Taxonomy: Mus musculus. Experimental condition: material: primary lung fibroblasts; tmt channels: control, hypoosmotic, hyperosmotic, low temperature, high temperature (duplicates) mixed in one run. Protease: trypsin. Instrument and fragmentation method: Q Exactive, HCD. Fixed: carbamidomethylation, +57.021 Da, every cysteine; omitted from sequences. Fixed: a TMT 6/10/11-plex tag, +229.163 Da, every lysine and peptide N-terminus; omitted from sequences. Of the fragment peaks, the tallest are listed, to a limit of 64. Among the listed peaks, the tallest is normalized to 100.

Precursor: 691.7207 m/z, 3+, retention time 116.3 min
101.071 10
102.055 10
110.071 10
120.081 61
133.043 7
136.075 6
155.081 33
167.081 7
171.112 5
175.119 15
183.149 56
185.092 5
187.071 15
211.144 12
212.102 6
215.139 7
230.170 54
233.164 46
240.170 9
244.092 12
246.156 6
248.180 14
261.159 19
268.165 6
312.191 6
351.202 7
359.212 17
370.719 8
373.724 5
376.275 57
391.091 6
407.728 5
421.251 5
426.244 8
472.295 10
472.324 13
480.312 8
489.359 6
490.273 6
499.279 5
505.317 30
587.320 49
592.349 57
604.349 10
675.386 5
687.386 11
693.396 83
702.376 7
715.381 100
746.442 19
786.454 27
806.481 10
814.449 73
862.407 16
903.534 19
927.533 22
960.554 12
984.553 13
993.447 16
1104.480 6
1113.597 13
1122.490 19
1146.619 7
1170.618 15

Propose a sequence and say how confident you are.
  EIDQVLGEGPITSEK (0.99)

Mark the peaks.
imm(Q) 101.071; imm(E) 102.055; internal-GP 155.081; internal-LG 171.112; internal-PI-CO 183.149; internal-GE 187.071; internal-PI 211.144; internal-IT 215.139; tag ion 230.170; internal-DQ 244.092; internal-GPI 268.165; internal-PIT 312.191; b(1) 359.212; y(1) 376.275; b(2) 472.295; y(2) 505.317; b(3) 587.320; y(3) 592.349; y(4)-H2O 675.386; a(4) 687.386; y(4) 693.396; b(4) 715.381; a(5) 786.454; y(5) 806.481; b(5) 814.449; y(6) 903.534; b(6) 927.533; y(7) 960.554; b(7) 984.553; b(8) 1113.597; y(9) 1146.619; b(9) 1170.618